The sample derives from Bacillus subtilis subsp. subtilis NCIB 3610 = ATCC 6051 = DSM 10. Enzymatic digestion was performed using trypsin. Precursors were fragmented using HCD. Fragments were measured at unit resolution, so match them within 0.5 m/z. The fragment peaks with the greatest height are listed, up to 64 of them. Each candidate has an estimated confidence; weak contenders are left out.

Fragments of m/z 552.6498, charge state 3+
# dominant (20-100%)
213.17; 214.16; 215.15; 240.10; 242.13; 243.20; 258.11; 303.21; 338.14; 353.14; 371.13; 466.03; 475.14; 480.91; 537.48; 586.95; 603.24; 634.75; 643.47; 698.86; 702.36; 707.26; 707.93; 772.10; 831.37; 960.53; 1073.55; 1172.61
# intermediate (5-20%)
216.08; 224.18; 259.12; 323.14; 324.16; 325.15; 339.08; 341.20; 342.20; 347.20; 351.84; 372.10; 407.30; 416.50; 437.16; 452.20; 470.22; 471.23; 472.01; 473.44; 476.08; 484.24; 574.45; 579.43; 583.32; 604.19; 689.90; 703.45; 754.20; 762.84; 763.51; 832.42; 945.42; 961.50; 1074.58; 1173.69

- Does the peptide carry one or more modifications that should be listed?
  None to report.

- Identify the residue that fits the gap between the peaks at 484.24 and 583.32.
  The observed gap, 99.08, agrees with the residue mass of valine (V), 99.07.

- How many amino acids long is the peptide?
  It has 14 residues.

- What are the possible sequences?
  IEQLVLEEVKGDRK
Certainty: high

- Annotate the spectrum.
  215.15 a2 | 243.20 b2 | 303.21 y2 | 351.84 y6^2+ | 353.14 b3-H2O | 371.13 b3 | 407.30 y7-H2O^2+ | 416.50 y7^2+ | 475.14 y4 | 476.08 y4 isotope | 480.91 y8^2+ | 484.24 b4 | 537.48 y9^2+ | 583.32 b5 | 586.95 y10^2+ | 603.24 y5 | 604.19 y5 isotope | 643.47 y11^2+ | 702.36 y6 | 703.45 y6 isotope | 707.26 y12^2+ | 762.84 y13-H2O^2+ | 772.10 y13^2+ | 831.37 y7 | 832.42 y7 isotope | 960.53 y8 | 961.50 y8 isotope | 1073.55 y9 | 1074.58 y9 isotope | 1172.61 y10 | 1173.69 y10 isotope